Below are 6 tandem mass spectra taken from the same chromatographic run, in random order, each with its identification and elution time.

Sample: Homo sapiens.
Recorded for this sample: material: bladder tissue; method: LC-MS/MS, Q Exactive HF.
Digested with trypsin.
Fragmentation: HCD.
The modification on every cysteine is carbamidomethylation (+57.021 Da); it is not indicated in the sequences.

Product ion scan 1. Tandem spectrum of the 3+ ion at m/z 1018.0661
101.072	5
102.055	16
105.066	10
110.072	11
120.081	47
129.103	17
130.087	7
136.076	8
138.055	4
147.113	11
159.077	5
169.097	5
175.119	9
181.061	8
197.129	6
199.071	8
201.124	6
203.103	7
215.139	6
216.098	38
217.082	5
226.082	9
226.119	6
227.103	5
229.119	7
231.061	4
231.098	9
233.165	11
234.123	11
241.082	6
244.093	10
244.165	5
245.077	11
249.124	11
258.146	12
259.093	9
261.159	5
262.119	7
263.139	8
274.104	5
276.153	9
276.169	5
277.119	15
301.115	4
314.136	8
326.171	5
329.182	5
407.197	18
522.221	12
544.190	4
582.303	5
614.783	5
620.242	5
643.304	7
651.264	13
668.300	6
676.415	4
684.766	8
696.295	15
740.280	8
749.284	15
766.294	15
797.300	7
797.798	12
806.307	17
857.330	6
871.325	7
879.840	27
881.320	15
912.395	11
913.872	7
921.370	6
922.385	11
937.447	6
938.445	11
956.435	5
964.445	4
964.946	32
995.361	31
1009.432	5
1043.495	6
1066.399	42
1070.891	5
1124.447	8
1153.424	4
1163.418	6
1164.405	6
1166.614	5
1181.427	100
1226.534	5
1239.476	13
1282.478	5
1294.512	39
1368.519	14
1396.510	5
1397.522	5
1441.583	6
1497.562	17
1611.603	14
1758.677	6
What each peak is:
147.11,y(1)
276.15,y(2)
407.20,y(3)
522.22,y(4)
651.26,y(5)
766.29,y(6)
881.32,y(7)
995.36,y(8)
1066.40,y(9)
1181.43,y(10)
1294.51,y(11)
1441.58,y(12)
216.10,b(2)
329.18,b(3)
696.30,b(6)
922.39,b(8)
1009.43,b(9)
1124.45,b(10)
1239.48,b(11)
620.24,b(11)++
1368.52,b(12)
684.77,b(12)++
1497.56,b(13)
749.28,b(13)++
1611.60,b(14)
806.31,b(14)++
1758.68,b(15)
879.84,b(15)++
129.10,y(1)-H2O
130.09,y(1)-NH3
258.15,y(2)-H2O
1163.42,y(10)-H2O
1164.41,y(10)-NH3
199.07,b(2)-NH3
740.28,b(13)-H2O++
797.30,b(14)-H2O++
797.80,b(14)-NH3++
871.33,b(15)-NH3++
668.30,a(6)
201.12,int(LD-CO)
217.08,int(ES)
226.08,int(EN-H2O)
227.10,int(PE)
229.12,int(LD)
231.06,int(DD)
231.10,int(EE-CO)
233.17,int(FI-CO)
234.12,int(NF-CO)
241.08,int(EE-H2O)
244.09,int(EN)
245.08,int(DE)
259.09,int(EE)
261.16,int(FI)
262.12,int(NF)
301.12,int(DAN)
314.14,int(PES)
544.19,int(PESDD)
101.07,imm Q
102.06,imm E
110.07,imm H
120.08,imm F
Best hit: SQLDDHPESDDEENFIDANDDEDMEK
Posterior probability: 0.99
Eluted at 54.2 min

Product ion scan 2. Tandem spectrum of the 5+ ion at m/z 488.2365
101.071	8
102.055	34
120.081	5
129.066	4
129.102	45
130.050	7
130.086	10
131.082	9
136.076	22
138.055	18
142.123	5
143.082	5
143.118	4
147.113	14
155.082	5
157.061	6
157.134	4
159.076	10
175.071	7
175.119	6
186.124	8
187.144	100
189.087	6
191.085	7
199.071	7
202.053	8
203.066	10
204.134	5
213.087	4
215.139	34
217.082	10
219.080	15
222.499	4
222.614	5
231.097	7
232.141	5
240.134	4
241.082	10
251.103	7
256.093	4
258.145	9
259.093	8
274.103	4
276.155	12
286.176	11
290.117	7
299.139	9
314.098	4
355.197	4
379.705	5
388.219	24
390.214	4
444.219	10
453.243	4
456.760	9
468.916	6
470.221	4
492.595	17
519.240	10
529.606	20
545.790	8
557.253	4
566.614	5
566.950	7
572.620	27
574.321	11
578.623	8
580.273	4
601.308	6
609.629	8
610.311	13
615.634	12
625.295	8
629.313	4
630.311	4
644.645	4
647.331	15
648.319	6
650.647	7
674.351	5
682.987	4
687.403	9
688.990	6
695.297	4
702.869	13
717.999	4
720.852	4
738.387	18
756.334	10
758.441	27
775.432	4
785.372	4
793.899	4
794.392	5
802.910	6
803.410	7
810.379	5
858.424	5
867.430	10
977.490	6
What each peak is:
147.11,y(1)
276.16,y(2)
519.24,y(4)
647.33,y(5)
775.43,y(6)
388.22,y(6)++
977.49,y(8)
545.79,y(9)++
610.31,y(10)++
702.87,y(12)++
468.92,y(12)+++
738.39,y(13)++
492.60,y(13)+++
802.91,y(14)++
867.43,y(15)++
578.62,y(15)+++
650.65,y(17)+++
688.99,y(18)+++
718.00,y(19)+++
215.14,b(2)
286.18,b(3)
129.10,y(1)-H2O
130.09,y(1)-NH3
258.15,y(2)-H2O
630.31,y(5)-NH3
379.71,y(6)-NH3++
601.31,y(10)-H2O++
793.90,y(14)-H2O++
794.39,y(14)-NH3++
858.42,y(15)-H2O++
355.20,b(4)-H2O
470.22,b(5)-H2O
557.25,b(6)-H2O
187.14,a(2)
101.07,int(AG-CO)
129.07,int(AG)
131.08,int(AS-CO)
159.08,int(AS)
175.07,int(SD-CO)
186.12,int(GK)
189.09,int(SE-CO)
199.07,int(SE-H2O)
203.07,int(SD)
217.08,int(SE)
231.10,int(EE-CO)
241.08,int(EE-H2O)
256.09,int(ASD-H2O)
259.09,int(EE)
274.10,int(ASD)
102.06,imm E
803.41,y(14)++ iso1
Best hit: TIASDSEEEAGKELSDKKNEEK
Posterior probability: 0.99
Eluted at 39.3 min

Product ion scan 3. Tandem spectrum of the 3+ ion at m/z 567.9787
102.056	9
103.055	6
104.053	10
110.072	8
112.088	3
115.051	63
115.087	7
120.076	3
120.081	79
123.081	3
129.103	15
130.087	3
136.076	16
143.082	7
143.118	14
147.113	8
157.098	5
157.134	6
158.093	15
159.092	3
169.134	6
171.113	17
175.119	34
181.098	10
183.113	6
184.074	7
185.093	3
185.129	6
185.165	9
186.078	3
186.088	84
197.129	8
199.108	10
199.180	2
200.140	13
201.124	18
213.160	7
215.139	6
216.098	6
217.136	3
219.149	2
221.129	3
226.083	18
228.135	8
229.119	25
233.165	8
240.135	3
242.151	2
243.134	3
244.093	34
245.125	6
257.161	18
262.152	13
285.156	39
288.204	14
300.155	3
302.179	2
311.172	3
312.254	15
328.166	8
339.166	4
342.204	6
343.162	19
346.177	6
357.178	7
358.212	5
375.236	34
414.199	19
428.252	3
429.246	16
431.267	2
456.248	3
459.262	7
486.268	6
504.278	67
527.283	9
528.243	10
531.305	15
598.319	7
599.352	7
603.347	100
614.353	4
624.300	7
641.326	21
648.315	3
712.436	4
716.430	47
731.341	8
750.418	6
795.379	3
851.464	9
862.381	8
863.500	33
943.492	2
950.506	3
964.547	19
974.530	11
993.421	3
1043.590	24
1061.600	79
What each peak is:
175.12,y(1)
262.15,y(2)
375.24,y(3)
504.28,y(4)
603.35,y(5)
302.18,y(5)++
716.43,y(6)
863.50,y(7)
964.55,y(8)
1061.60,y(9)
531.31,y(9)++
115.05,b(1)
186.09,b(2)
285.16,b(3)
414.20,b(4)
528.24,b(5)
641.33,b(6)
245.13,y(2)-NH3
358.21,y(3)-NH3
486.27,y(4)-H2O
1043.59,y(9)-H2O
624.30,b(6)-NH3
158.09,a(2)
257.16,a(3)
851.46,p++
143.12,int(AV-CO)
171.11,int(AV)
181.10,int(PT-H2O)
183.11,int(LS-H2O)
185.17,int(LV-CO)
199.11,int(PT)
200.14,int(NL-CO)
201.12,int(LS)
213.16,int(LV)
215.14,int(EL-CO)
216.10,int(EN-CO)
226.08,int(EN-H2O)
228.14,int(NL)
229.12,int(VE)
243.13,int(EL)
244.09,int(EN)
300.16,int(AVE)
328.17,int(PTF-H2O)
339.17,int(ENL-H2O)
342.20,int(LVE)
343.16,int(VEN)
346.18,int(PTF)
357.18,int(ENL)
456.25,int(VENL)
459.26,int(LPTF)
102.06,imm E
112.09,imm R-NH3
120.08,imm F
Best hit: [Carbamyl]-AAVENLPTFLVELSR
Posterior probability: 0.99
Eluted at 107.8 min

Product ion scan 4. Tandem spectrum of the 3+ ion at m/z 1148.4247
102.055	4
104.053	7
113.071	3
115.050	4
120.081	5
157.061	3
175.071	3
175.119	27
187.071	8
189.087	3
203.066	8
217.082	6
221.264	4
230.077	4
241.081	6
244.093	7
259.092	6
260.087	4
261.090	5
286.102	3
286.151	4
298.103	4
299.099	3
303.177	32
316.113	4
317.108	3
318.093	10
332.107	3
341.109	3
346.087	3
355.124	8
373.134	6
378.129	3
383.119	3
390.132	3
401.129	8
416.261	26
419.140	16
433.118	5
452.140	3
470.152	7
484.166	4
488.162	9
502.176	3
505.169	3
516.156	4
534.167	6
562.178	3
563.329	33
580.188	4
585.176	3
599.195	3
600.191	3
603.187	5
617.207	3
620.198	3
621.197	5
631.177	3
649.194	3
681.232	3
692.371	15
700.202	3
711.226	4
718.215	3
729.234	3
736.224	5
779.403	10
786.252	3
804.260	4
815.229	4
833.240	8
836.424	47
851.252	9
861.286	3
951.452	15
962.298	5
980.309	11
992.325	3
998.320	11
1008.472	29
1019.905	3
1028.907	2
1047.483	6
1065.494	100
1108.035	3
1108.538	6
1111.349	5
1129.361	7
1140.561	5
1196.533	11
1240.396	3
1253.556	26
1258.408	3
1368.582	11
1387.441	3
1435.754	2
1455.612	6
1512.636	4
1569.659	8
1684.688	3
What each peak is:
175.12,y(1)
303.18,y(2)
416.26,y(3)
563.33,y(4)
692.37,y(5)
779.40,y(6)
836.42,y(7)
951.45,y(8)
1008.47,y(9)
1065.49,y(10)
1196.53,y(11)
1253.56,y(12)
1368.58,y(13)
1455.61,y(14)
1512.64,y(15)
1569.66,y(16)
1684.69,y(17)
1028.91,y(21)++
203.07,b(2)
318.09,b(3)
419.14,b(4)
621.20,b(6)
736.22,b(7)
851.25,b(8)
998.32,b(9)
1129.36,b(10)
1258.41,b(11)
1387.44,b(12)
286.15,y(2)-NH3
1047.48,y(10)-H2O
1019.91,y(21)-H2O++
401.13,b(4)-H2O
488.16,b(5)-H2O
603.19,b(6)-H2O
718.22,b(7)-H2O
833.24,b(8)-H2O
980.31,b(9)-H2O
1111.35,b(10)-H2O
1240.40,b(11)-H2O
175.07,a(2)
115.05,int(GG)
187.07,int(EG)
189.09,int(TS)
217.08,int(DT)
230.08,int(DGG)
241.08,int(EE-H2O)
244.09,int(EGG)
259.09,int(EE)
260.09,int(GSD)
261.09,int(ME)
298.10,int(EEG-H2O)
316.11,int(EEG)
317.11,int(DGGS)
332.11,int(DDT)
346.09,int(DDD)
373.13,int(EEGG)
378.13,int(DDF)
390.13,int(MEE)
433.12,int(SDDD)
102.06,imm E
104.05,imm M
120.08,imm F
Best hit: SDDTSDDDFMEEGGEEDGGSDGMGGDGSEFLQR
Posterior probability: 0.99
Eluted at 70.0 min

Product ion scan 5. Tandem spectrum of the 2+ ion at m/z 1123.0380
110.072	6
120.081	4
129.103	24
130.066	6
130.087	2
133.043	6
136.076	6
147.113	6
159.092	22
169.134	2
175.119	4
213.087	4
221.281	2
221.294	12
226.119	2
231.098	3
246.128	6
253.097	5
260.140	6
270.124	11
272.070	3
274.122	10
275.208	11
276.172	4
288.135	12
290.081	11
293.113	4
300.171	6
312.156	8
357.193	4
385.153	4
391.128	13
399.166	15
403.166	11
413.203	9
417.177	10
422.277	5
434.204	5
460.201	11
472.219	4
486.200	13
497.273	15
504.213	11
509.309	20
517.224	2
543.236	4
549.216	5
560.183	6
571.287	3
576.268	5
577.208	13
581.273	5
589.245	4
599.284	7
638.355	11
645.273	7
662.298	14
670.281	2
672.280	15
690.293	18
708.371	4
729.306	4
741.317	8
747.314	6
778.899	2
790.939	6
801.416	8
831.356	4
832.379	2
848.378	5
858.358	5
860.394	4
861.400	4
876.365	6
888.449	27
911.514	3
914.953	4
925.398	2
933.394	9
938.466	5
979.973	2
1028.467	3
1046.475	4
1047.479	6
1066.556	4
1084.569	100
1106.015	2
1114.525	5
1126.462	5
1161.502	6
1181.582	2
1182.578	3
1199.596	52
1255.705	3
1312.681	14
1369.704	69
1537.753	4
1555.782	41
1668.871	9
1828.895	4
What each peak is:
147.11,y(1)
275.21,y(2)
422.28,y(3)
509.31,y(4)
638.36,y(5)
801.42,y(6)
888.45,y(7)
1084.57,y(9)
1199.60,y(10)
1312.68,y(11)
1369.70,y(12)
1555.78,y(13)
1668.87,y(14)
1828.90,y(15)
914.95,y(15)++
288.14,b(2)
417.18,b(3)
577.21,b(4)
690.29,b(5)
876.37,b(6)
933.39,b(7)
1046.48,b(8)
1161.50,b(9)
129.10,y(1)-H2O
130.09,y(1)-NH3
1066.56,y(9)-H2O
1181.58,y(10)-H2O
1182.58,y(10)-NH3
270.12,b(2)-H2O
399.17,b(3)-H2O
672.28,b(5)-H2O
858.36,b(6)-H2O
1028.47,b(8)-H2O
260.14,a(2)
549.22,a(4)
662.30,a(5)
848.38,a(6)
1114.53,p-NH3++
213.09,int(DP)
231.10,int(TE)
246.13,int(CL-CO)
272.07,int(EC-H2O)
274.12,int(CL)
276.17,int(FK)
290.08,int(EC)
293.11,int(YE)
300.17,int(LW)
312.16,int(DPV)
357.19,int(LWG)
385.15,int(ECL-H2O)
391.13,int(TEC)
403.17,int(ECL)
460.20,int(CLW)
472.22,int(WGID)
504.21,int(TECL)
517.22,int(CLWG)
576.27,int(PVSYE)
589.25,int(ECLW)
120.08,imm F
133.04,imm C(cam)
136.08,imm Y
159.09,imm W
Best hit: WTECLWGIDPVSYESFKK
Posterior probability: 0.99
Eluted at 91.0 min

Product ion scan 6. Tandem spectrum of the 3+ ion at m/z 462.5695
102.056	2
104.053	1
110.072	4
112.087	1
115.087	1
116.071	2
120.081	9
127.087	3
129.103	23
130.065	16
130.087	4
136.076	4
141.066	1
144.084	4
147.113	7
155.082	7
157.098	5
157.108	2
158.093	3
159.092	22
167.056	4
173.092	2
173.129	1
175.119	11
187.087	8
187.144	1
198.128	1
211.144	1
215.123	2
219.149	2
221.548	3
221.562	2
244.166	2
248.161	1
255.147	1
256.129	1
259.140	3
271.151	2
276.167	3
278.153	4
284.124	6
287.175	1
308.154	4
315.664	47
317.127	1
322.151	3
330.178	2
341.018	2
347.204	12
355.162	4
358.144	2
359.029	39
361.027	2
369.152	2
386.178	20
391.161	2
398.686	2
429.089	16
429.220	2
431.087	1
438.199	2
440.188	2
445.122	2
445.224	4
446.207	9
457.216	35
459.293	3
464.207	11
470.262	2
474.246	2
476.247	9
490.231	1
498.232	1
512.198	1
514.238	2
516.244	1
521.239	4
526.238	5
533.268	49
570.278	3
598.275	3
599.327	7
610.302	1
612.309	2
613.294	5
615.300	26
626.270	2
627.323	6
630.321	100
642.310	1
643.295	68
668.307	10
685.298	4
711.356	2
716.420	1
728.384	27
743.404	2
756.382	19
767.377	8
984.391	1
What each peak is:
175.12,y(1)
276.17,y(2)
347.20,y(3)
476.25,y(4)
533.27,y(5)
630.32,y(6)
315.66,y(6)++
743.40,y(7)
615.30,y(11)++
271.15,b(2)
386.18,b(3)
457.22,b(4)
643.30,b(5)
322.15,b(5)++
756.38,b(6)
157.11,y(1)-H2O
158.09,y(1)-NH3
259.14,y(2)-NH3
330.18,y(3)-NH3
516.24,y(5)-NH3
612.31,y(6)-H2O
613.29,y(6)-NH3
369.15,b(3)-NH3
440.19,b(4)-NH3
626.27,b(5)-NH3
429.22,a(4)
728.38,a(6)
127.09,int(PG-CO)
155.08,int(PG)
173.09,int(AT)
211.14,int(LP)
284.12,int(PGE)
355.16,int(PGEA)
102.06,imm E
112.09,imm R-NH3
159.09,imm W
Best hit: RNDAWLPGEATR
Posterior probability: 0.99
Eluted at 45.5 min